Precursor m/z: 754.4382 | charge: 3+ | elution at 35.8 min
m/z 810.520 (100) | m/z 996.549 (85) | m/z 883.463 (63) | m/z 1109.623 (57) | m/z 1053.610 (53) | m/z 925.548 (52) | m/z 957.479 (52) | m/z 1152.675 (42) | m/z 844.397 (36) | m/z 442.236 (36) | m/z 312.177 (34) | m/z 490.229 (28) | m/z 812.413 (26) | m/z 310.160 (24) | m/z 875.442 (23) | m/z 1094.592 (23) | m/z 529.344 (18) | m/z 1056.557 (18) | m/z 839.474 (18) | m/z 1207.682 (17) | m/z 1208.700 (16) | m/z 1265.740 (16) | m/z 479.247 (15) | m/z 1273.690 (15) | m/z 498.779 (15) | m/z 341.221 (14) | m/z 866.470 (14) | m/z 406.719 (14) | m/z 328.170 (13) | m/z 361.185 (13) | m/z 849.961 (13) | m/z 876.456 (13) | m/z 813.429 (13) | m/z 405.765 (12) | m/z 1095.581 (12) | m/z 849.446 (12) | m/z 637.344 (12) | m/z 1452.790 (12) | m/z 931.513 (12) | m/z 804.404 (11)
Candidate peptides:
#1 RIAEAGVDALIVQDPAIALVAR, high, 90%
Mods: none
Molecular formula: C100H173N29O30
Calculated monoisotopic mass: 2260.2903 Da
Intensity explained: 54%
Cleavages seen: 8 of 21
Stretches of unproven order: R1-D8, P15-I17, A18-R22
Peak labels: 341.22 -> int(IVQ), 405.77 -> y8²⁺, 406.72 -> b8²⁺, 442.24 -> b9²⁺, 498.78 -> b10²⁺, 529.34 -> y5, 810.52 -> y8, 883.46 -> b9, 925.55 -> y9, 996.55 -> b10, 1053.61 -> y10, 1109.62 -> b11, 1152.68 -> y11, 1208.70 -> b12

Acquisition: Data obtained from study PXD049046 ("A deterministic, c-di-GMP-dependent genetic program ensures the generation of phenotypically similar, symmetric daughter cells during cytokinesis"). Organism: Myxococcus xanthus. The sample: material: cells; treatment: biotin 100 µM and cephalexin 35 µg/ml; time: 4 h; medium: 1% CTT liquid medium; extract: streptavidin enrichment of biotinylated proteins, on-bead tryptic digest. Protease: trypsin. The measurements used Orbitrap Exploris 480 as the mass spectrometer and HCD for fragmentation.